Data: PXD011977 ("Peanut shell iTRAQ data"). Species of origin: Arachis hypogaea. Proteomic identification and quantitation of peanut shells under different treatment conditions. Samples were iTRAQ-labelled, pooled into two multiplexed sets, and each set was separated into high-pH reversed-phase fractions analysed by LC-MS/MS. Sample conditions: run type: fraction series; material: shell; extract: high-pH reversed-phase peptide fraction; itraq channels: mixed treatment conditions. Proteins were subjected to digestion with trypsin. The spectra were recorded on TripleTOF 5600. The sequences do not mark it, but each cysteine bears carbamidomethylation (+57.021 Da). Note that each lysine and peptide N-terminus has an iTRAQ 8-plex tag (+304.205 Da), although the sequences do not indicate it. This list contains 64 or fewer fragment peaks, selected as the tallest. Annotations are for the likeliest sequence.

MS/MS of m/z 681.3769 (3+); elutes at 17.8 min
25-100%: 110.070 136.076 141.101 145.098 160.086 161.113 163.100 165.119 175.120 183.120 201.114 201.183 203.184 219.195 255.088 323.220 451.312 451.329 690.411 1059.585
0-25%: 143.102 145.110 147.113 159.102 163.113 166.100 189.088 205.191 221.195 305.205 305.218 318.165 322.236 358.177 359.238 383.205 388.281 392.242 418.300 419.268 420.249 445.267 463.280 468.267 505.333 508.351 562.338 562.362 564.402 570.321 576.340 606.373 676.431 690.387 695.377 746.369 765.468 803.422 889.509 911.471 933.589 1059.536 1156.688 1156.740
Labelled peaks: {"451.312": "y1", "695.377": "y3", "911.471": "y5", "392.242": "b1", "463.280": "b2", "562.338": "b3", "690.411": "b5", "445.267": "b2-H2O"}
Suggested sequence: SAVAGLSQISEN(deam)EK
Probability: 40%
Neutral mass: 2041.109 Da